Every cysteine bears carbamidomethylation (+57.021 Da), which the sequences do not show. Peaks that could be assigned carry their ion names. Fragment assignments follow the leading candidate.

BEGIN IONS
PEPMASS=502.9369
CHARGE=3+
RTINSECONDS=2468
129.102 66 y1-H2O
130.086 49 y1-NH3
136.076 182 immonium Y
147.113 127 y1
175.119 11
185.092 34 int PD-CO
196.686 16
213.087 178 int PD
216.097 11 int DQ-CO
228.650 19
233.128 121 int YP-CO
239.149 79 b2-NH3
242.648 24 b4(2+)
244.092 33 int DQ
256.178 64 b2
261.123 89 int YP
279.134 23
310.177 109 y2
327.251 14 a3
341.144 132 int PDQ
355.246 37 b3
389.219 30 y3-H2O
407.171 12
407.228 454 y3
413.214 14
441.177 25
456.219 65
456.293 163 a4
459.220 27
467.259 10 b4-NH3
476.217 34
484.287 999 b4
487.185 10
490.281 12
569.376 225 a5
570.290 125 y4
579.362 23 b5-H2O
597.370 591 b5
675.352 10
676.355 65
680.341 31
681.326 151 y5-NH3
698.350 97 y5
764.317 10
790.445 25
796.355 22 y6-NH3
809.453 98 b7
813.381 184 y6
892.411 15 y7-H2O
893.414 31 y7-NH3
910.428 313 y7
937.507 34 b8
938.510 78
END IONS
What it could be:
1. VRVELPDQYPYK - very strong
Modified residues: none; Matched intensity: 91%; Bond coverage: 10 of 11; Protein's organism: Sordaria macrospora; Observed mass: 1505.789 Da; Stretches of unproven order: V1-R2

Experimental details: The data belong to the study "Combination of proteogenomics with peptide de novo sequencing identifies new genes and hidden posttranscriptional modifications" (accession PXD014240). The material is from Sordaria macrospora. Protease used: trypsin.